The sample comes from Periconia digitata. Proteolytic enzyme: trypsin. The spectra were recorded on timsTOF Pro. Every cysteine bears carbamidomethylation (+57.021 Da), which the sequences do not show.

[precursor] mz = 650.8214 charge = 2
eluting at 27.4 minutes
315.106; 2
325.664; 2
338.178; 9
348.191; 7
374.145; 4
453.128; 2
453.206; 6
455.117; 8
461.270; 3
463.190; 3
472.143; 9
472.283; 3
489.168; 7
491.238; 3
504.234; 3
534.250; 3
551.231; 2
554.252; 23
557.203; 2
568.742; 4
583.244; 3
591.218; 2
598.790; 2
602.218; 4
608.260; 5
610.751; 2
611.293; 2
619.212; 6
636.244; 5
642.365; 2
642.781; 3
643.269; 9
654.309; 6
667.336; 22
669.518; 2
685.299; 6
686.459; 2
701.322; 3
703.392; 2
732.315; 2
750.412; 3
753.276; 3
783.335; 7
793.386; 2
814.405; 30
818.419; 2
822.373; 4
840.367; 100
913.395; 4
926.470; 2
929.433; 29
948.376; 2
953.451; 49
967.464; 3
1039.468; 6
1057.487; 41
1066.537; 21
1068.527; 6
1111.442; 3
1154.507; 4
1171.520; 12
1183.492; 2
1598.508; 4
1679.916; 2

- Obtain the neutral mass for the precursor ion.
  The m/z less the proton mass (1.00728), all multiplied by 2, is 1299.628 Da.

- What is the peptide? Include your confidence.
  SFILGEYSEQK [high, 99%]

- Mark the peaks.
  840.367 is y7+, 953.451 is y8+, 1066.537 is y9+, 348.191 is b3+, 783.335 is y6+, 654.309 is y5+, 1154.507 is b10+, 822.373 is y7-H2O+, 491.238 is y4+, 461.270 is b4+, 598.790 is y10-NH3++
Likely interfering peptide: MNQDFLTDYR/2 at m/z 651.78, with 338.178 is y2+, 374.145 is b3+, 453.206 is y3+, 554.252 is y4+, 636.244 is b5+, 667.336 is y5+, 814.405 is y6+, 929.433 is y7+, 1057.487 is y8+